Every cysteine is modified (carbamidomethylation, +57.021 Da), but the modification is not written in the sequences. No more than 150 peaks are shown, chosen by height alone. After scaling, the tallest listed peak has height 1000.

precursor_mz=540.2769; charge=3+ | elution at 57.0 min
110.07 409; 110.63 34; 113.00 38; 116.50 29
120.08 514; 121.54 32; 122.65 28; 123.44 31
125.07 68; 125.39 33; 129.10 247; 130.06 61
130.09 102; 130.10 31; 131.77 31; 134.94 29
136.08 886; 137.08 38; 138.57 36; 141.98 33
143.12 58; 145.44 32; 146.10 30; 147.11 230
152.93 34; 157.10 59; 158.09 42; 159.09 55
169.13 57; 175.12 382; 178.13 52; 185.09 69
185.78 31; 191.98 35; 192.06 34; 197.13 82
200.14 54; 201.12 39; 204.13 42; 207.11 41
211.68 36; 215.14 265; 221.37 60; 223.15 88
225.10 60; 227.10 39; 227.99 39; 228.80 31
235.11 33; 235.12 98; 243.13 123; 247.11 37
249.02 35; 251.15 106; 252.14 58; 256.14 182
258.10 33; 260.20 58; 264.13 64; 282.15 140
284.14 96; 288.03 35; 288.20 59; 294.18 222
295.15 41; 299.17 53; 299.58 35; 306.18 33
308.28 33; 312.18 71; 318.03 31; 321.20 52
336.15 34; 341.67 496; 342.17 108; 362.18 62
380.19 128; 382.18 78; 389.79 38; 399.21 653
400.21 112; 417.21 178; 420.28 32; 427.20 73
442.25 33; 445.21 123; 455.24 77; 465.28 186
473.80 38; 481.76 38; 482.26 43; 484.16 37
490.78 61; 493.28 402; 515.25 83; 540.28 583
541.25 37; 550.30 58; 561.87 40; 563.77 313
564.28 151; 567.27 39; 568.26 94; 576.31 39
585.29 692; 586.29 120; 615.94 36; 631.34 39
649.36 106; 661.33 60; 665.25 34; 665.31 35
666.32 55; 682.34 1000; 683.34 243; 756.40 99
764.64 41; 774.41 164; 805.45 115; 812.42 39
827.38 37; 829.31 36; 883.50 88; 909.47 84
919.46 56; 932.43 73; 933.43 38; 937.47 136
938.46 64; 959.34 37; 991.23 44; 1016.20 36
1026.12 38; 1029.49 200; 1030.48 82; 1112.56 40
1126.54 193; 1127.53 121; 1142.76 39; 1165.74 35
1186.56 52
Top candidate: LELHPPSYPWSHR (prob. 0.95)
Mods: none; Formula: C76H107N21O19; Precursor error: +2.3 ppm; Protein match: Cytochrome c1, heme protein, mitochondrial (CYC1, P08574); Observed mass: 1617.809 Da
Peak labels:
| m/z | ion |
|---|---|
| 175.12 | y1 |
| 312.18 | y2 |
| 399.21 | y3 |
| 585.29 | y4 |
| 682.34 | y5 |
| 341.67 | y5(2+) |
| 932.43 | y7 |
| 1029.49 | y8 |
| 515.25 | y8(2+) |
| 1126.54 | y9 |
| 563.77 | y9(2+) |
| 243.13 | b2 |
| 493.28 | b4 |
| 774.41 | b7 |
| 937.47 | b8 |
| 158.09 | y1-NH3 |
| 295.15 | y2-NH3 |
| 382.18 | y3-NH3 |
| 567.27 | y4-H2O |
| 568.26 | y4-NH3 |
| 665.31 | y5-NH3 |
| 756.40 | b7-H2O |
| 919.46 | b8-H2O |
| 215.14 | a2 |
| 465.28 | a4 |
| 157.10 | int. PS-CO |
| 185.09 | int. PS |
| 223.15 | int. LH-CO |
| 225.10 | int. SH |
| 235.12 | int. HP |
| 251.15 | int. LH |
| 256.14 | int. PW-CO |
| 264.13 | int. PPS-H2O |
| 282.15 | int. PPS |
| 284.14 | int. PW |
| 362.18 | int. ELH-H2O |
| 380.19 | int. ELH |
| 445.21 | int. PPSY |
| 110.07 | imm. H |
| 136.08 | imm. Y |
| 159.09 | imm. W |
| 137.08 | imm. Y iso1 |
| 342.17 | y5(2+) iso1 |
| 400.21 | y3 iso1 |
| 564.28 | y9(2+) iso1 |
| 586.29 | y4 iso1 |
| 683.34 | y5 iso1 |
| 933.43 | y7 iso1 |

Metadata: Organism of origin: Homo sapiens. The sample: clinical group: histologically normal; time: adult; material: heart; extract: SDS-PAGE gel protein fractionation; method: gel fractionation, LTQ Orbitrap Elite; fraction: 16. Frag. method: HCD.